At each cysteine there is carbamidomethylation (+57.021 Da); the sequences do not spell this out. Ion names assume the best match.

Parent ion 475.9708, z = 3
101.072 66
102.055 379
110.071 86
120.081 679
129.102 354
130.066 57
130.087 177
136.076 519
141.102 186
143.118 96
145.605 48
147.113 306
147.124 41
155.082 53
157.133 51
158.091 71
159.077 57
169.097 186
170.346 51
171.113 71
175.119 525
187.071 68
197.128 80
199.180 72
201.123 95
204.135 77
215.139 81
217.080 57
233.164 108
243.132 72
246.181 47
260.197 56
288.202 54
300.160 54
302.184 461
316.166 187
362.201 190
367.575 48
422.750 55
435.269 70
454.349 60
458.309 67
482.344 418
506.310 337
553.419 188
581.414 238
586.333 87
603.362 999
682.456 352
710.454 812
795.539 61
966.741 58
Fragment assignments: 175.119 = y(1); 288.202 = y(2); 435.269 = y(3); 506.310 = y(4); 603.362 = y(5); 302.184 = y(5)(2+); 482.344 = b(4); 581.414 = b(5); 710.454 = b(6); 158.091 = y(1)-17; 586.333 = y(5)-17; 120.081 = b(2)-17(2+); 233.164 = b(4)-17(2+); 454.349 = a(4); 553.419 = a(5); 682.456 = a(6); 141.102 = PA-28 internal; 169.097 = PA internal; 215.139 = EL-28 internal; 243.132 = EL internal; 316.166 = PAF internal; 102.055 = imm. E
Likeliest peptide: RVLLVELPAFLR
How sure: confident, 99%
Competing matches: none close
Modifications: none
Chemical formula: C68H116N18O15
Error: +2.7 ppm
Intensity explained: 68%
Bond coverage: 8 of 11
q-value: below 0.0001
Species: Homo sapiens

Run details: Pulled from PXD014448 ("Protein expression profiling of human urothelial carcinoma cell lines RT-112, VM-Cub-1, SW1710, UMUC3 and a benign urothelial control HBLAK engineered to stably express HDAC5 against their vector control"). The sample is from Homo sapiens. Recorded for this sample: strain: RT-112; material: cultured cells; genotype: empty vector control; health: urothelial carcinoma; medium: DMEM GlutaMAX with 10% fetal calf serum. For digestion, trypsin was used. Run on Q Exactive, fragmented with HCD.